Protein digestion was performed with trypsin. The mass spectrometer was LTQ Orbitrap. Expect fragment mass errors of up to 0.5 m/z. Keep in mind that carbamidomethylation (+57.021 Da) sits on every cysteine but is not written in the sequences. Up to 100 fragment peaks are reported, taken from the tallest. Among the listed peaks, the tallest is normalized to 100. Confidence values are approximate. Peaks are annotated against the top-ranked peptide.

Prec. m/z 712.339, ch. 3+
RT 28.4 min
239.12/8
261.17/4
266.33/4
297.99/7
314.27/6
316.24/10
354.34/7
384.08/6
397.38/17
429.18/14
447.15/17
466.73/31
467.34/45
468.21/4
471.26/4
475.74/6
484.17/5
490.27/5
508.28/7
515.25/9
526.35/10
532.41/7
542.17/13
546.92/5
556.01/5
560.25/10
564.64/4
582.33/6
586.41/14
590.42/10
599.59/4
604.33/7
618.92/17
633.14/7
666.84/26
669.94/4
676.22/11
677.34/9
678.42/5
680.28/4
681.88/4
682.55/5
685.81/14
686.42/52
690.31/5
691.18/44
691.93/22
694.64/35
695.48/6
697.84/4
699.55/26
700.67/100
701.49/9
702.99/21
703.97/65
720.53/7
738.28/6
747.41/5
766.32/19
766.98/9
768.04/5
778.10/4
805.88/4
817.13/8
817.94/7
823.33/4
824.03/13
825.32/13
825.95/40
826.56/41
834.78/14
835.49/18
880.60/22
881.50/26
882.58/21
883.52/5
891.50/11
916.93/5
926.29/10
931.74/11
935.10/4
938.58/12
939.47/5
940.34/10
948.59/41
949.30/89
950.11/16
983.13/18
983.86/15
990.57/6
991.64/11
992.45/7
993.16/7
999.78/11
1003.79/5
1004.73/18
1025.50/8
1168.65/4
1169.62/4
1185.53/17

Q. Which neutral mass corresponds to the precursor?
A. A neutral mass of 2133.995 Da follows from (m/z − 1.00728) × 3.

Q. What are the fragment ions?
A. 239.12 [b2], 354.34 [y3], 467.34 [y4], 468.21 [y4 M+1], 471.26 [b4-H2O], 556.01 [b9++], 582.33 [y5], 586.41 [b5-H2O], 590.42 [b10-H2O++], 604.33 [b5], 618.92 [b11-H2O++], 676.22 [b12++], 699.55 [y13++], 702.99 [b13-H2O++], 766.32 [y14++ or y7-H2O], 824.03 [y15++], 825.95 [b15-H2O++], 834.78 [b15++], 835.49 [b7], 880.60 [y16++], 881.50 [y8], 891.50 [b16++], 935.10 [b17++], 938.58 [y9], 939.47 [y9 M+1], 949.30 [y17++], 983.13 [b18-H2O++], 999.78 [y18++], 1025.50 [y10], 1185.53 [y11]

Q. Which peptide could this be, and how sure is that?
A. HTHIDK[+6.0201]PDCSGPAMDISNK[+6.0201] (firm)

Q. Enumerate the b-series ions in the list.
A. b2, b5, b7, b9, b12, b15, b16 and b17.